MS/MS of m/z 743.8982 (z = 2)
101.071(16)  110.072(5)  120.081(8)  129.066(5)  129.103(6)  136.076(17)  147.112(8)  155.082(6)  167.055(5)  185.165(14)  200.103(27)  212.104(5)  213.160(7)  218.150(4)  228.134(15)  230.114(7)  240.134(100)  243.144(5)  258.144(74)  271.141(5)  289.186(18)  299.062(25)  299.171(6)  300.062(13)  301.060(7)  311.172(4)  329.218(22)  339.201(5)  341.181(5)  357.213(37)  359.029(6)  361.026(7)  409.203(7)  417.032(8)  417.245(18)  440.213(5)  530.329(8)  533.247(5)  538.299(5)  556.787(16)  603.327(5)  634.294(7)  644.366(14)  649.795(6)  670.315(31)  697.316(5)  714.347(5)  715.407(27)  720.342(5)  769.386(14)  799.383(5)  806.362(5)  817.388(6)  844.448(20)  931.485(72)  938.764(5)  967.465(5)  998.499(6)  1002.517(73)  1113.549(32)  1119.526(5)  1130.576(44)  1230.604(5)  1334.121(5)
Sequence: GSLVQASEANLQAAK
Probability correct: 0.99
Not ruled out: nothing close
Modifications: none | Calculated mass: 1485.7787 Da | Share of listed intensity explained: 71% | Backbone bonds with an ion: 12 of 14 | Measured neutral mass: 1485.782 Da | Order not shown by the fragments: G1-L3
Fragment annotation: 101.071: imm. Q, 129.103: y1-H2O, 147.112: y1, 185.165: internal LV-CO, 200.103: internal QA, 213.160: internal LV, 218.150: y2, 228.134: internal VQ, 240.134: b3-H2O, 258.144: b3, 271.141: internal QAA, 289.186: y3, 299.171: internal VQA, 329.218: a4, 339.201: b4-H2O, 357.213: b4, 417.245: y4, 530.329: y5, 538.299: b6-H2O, 556.787: y11-H2O 2+, 644.366: y6, 715.407: y7, 844.448: y8, 931.485: y9, 1002.517: y10, 1113.549: y11-NH3, 1130.576: y11

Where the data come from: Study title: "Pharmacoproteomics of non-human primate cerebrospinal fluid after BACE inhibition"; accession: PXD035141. The specimen is from Macaca mulatta. Sample details: material: cerebrospinal fluid. Peptides were generated by digestion with trypsin. Fragmentation: HCD; instrument: Q Exactive.